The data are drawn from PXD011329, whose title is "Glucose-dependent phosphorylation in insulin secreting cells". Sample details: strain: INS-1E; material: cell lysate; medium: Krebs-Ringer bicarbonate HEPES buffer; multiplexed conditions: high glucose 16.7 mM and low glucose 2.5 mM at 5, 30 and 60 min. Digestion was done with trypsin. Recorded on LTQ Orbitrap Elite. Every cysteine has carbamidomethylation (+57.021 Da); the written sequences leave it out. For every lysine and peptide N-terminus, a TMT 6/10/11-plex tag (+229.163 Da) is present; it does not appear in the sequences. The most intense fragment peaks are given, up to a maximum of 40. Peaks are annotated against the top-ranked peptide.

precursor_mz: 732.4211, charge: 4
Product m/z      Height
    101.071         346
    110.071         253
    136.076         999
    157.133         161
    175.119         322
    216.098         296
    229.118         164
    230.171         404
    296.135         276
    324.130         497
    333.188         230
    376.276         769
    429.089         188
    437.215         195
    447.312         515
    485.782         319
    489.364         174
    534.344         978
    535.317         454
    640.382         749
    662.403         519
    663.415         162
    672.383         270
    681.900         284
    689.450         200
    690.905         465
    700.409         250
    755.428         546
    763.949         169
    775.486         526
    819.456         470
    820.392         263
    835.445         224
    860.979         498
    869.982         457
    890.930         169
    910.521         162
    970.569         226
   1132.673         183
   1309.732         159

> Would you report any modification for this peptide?
None to report.

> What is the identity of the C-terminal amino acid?
Residue: lysine (K).

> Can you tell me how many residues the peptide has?
It has 23 residues.

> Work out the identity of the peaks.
{"101.07": "Q immonium", "216.10": "internal-SQ", "230.17": "intact tag", "376.28": "y1", "447.31": "y2", "485.78": "b7^2", "534.34": "y3", "535.32": "b8^2", "640.38": "b10^2", "662.40": "y4", "681.90": "b11-H2O^2", "690.91": "b11^2", "700.41": "y11-H2O^2", "755.43": "b12^2", "775.49": "y5", "819.46": "b13^2", "860.98": "b14-H2O^2", "869.98": "b14^2"}

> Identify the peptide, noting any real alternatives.
VALRGEDVPLTEQTVSQVLQSAK
Posterior probability: 99%
Not ruled out: none found

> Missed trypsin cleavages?
1, after R4.

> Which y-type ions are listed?
y1, y2, y3, y4 and y5.

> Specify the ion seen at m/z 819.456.
mz=819.456; ion=b13^2; description=the first 13 residues (VALRGEDVPLTEQ), charge 2+

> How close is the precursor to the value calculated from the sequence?
The error is +0.4 ppm, given a calculated m/z of 732.4208.